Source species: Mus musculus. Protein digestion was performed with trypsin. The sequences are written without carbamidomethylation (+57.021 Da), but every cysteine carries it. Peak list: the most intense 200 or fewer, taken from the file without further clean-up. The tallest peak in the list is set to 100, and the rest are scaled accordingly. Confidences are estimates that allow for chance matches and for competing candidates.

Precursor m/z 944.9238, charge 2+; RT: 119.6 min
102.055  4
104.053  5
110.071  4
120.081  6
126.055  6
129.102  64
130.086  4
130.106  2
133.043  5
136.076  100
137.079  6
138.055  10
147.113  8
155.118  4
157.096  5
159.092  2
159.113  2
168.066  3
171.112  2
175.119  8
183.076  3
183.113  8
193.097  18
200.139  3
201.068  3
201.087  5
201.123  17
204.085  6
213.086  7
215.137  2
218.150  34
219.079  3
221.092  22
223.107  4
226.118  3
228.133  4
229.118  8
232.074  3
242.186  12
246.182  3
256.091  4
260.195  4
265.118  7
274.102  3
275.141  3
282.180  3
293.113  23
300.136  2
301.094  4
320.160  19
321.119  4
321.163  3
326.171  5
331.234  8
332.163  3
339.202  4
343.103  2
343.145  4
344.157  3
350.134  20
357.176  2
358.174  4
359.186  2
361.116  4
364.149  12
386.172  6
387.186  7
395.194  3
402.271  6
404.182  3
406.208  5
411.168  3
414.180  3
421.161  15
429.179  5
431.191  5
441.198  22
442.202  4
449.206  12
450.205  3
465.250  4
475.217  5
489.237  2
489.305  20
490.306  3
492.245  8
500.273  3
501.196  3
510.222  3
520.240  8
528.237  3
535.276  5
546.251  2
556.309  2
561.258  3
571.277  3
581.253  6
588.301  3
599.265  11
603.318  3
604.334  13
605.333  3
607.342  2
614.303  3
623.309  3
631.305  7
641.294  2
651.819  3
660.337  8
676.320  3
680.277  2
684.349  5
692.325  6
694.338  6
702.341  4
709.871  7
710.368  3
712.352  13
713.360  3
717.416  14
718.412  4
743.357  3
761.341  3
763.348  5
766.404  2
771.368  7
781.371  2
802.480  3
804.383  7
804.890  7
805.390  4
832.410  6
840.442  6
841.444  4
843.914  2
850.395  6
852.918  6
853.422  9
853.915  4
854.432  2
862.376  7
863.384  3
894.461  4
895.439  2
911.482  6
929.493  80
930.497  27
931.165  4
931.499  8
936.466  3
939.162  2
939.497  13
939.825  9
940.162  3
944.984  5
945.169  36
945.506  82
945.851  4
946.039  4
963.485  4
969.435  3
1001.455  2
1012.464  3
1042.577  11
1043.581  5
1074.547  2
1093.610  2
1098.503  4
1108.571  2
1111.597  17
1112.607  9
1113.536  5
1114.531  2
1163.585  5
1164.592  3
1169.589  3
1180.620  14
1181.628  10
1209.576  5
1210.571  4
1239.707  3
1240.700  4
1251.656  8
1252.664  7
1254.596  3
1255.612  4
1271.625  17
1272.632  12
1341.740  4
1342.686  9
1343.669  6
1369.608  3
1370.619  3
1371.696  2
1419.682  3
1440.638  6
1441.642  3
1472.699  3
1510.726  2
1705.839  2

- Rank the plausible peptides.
  1. VGYEACS[Phospho]LPDLDSALKA - near certain

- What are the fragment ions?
  y2 at 218.15, y3 at 331.23, y4 at 402.27, y5 at 489.31, y6 at 604.33, y7 at 717.42, y9 at 929.49, y9 2+ at 465.25, y10 at 1042.58, y11 at 1209.58, y12 at 1369.61, y13 at 1440.64, b2 at 157.10, b3 at 320.16, b4 at 449.21, b5 at 520.24, b6 at 680.28, y2-H2O at 200.14, y2-NH3 at 201.12, y9-H2O at 911.48, y11-H3PO4 at 1111.60, y12-H3PO4 at 1271.63, b4-H2O at 431.19, b8-H3PO4 at 862.38, a2 at 129.10, a5 at 492.25, EA-H2O internal at 183.08, GY-CO internal at 193.10, EA internal at 201.09, PD internal at 213.09, GY internal at 221.09, DL internal at 229.12, AC internal at 232.07, LK internal at 242.19, DSA-H2O internal at 256.09, YE-CO internal at 265.12, DSA internal at 274.10, YE internal at 293.11, LPD internal at 326.17, GYE internal at 350.13, EAC internal at 361.12, YEA internal at 364.15, LDSA internal at 387.19, PDLD internal at 441.20, PDLDSA internal at 599.27, imm. E at 102.06, imm. C(cam) at 133.04, imm. Y at 136.08, a2 M+1 at 130.11, imm. Y M+1 at 137.08, b3 M+1 at 321.16, PDLD internal M+1 at 442.20, b4 M+1 at 450.21, y5 M+1 at 490.31, y6 M+1 at 605.33, b8-H3PO4 M+1 at 863.38, y9 M+1 at 930.50, y9 M+2 at 931.50, y10 M+1 at 1043.58, y11-H3PO4 M+1 at 1112.61, y11 M+1 at 1210.57, y12-H3PO4 M+1 at 1272.63, y12 M+1 at 1370.62, y13 M+1 at 1441.64